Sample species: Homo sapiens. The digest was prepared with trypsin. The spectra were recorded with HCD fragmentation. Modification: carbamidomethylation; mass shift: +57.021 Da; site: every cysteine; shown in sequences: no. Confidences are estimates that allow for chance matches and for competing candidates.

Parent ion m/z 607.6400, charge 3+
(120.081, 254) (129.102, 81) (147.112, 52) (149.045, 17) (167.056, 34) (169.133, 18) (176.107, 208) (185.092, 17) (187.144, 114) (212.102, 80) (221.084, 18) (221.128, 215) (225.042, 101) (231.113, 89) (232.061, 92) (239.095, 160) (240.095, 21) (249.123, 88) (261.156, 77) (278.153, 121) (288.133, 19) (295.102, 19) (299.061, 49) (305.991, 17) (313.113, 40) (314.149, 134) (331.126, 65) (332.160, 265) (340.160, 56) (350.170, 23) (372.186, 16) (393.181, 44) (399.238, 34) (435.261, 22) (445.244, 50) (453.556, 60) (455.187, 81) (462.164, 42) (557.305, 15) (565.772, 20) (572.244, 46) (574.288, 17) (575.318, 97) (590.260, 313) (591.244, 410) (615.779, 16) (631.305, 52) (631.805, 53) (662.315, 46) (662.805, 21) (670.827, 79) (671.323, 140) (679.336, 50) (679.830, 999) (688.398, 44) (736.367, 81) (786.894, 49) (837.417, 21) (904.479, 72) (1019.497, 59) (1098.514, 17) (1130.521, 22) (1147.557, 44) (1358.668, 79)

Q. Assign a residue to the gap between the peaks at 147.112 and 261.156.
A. They sit 114.044 apart, and that matches asparagine (N) (residue mass 114.043).

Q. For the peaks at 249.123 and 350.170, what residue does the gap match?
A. The gap is 101.047, which matches threonine (T), residue mass 101.048.

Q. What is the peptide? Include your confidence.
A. FTTIPNQDSQ[+0.9840]LGKENK (very strong, 99%)

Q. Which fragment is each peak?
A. 147.112 [y(1)], 261.156 [y(2)], 575.318 [y(5)], 688.398 [y(6)], 904.479 [y(8)], 1019.497 [y(9)], 1147.557 [y(10)], 574.288 [y(10)++], 631.305 [y(11)++], 1358.668 [y(12)], 679.830 [y(12)++], 736.367 [y(13)++], 786.894 [y(14)++], 837.417 [y(15)++], 249.123 [b(2)], 350.170 [b(3)], 129.102 [y(1)-H2O], 372.186 [y(3)-H2O], 557.305 [y(5)-H2O], 1130.521 [y(10)-NH3], 565.772 [y(10)-NH3++], 670.827 [y(12)-H2O++], 671.323 [y(12)-NH3++], 231.113 [b(2)-H2O], 332.160 [b(3)-H2O], 445.244 [b(4)-H2O], 221.128 [a(2)], 212.102 [int. PN], 313.113 [int. QDS-H2O], 331.126 [int. QDS], 340.160 [int. PNQ], 455.187 [int. PNQD], 120.081 [F immonium], 631.805 [y(11)++ M+1]

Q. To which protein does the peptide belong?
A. DEP domain-containing protein 7 (DEPDC7, Q96QD5), residues 134 to 149.

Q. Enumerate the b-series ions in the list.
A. b2 and b3.